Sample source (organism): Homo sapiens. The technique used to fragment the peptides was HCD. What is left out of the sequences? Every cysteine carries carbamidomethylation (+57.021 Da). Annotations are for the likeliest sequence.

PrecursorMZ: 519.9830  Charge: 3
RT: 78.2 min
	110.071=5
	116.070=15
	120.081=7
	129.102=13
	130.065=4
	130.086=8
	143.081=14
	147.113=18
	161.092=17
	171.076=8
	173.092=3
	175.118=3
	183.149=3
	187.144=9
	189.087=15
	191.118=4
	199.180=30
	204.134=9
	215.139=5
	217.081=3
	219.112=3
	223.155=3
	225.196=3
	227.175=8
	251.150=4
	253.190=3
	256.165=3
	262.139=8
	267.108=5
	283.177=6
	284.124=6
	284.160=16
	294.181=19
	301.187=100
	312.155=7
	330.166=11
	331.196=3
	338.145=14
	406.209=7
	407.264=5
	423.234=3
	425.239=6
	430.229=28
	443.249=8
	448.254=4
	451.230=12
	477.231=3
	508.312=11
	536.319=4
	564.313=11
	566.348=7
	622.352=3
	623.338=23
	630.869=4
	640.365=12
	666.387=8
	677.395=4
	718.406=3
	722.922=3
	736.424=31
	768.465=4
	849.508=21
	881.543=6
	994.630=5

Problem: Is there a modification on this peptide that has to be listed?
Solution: Nope.

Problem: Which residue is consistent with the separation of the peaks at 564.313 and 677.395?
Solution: The peaks are 113.082 apart, matching leucine or isoleucine (L/I) with residue mass 113.084.

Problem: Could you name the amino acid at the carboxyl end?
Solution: K, lysine.

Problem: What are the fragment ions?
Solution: y1+ +K 147.113, y2+ +D 262.139, y4+ +PA 430.229, y6+ +PL 640.365, y7+ +K 768.465, y8+ +L 881.543, y9+ +L 994.630, y10++ +H 566.348, y11++ +E 630.869, y12++ +A 666.387, y13++ +L 722.922, b2+ +LL 227.175, b5+ +AEH 564.313, b6+ +L 677.395, b9++ +LKP 508.312, y1-H2O+ 129.102, y1-NH3+ 130.086, y6-H2O+ 622.352, y6-NH3+ 623.338, a2+ 199.180, a5+ 536.319, PAD internal 284.124, AEH internal 338.145, LAEH internal 451.230, imm. H 110.071

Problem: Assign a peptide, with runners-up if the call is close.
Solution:
1. LLAEHLLKPLPADK: 99%